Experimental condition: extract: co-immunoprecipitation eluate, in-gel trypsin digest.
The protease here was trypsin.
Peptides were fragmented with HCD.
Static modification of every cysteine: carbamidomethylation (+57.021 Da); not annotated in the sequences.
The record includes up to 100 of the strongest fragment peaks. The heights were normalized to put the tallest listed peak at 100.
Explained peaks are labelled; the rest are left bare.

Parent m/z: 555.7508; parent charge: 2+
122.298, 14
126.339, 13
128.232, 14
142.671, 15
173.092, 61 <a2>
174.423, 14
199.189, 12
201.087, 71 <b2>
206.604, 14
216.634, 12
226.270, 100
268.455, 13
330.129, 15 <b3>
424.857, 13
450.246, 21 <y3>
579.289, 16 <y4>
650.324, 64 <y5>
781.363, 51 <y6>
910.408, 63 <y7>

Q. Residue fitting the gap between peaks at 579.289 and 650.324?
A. Spacing 71.035 -> alanine (A), residue mass 71.037.

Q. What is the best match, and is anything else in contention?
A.
1. AEEMAEQFR [90%]

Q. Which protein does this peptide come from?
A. Ribosomal protein S1 homologue (S1, Q70DX8, Chlamydomonas reinhardtii), residues 399 to 407.

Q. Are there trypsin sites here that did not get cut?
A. Count: 0.

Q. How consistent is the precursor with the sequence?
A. m/z (calc) = 555.7479; error = +5.3 ppm.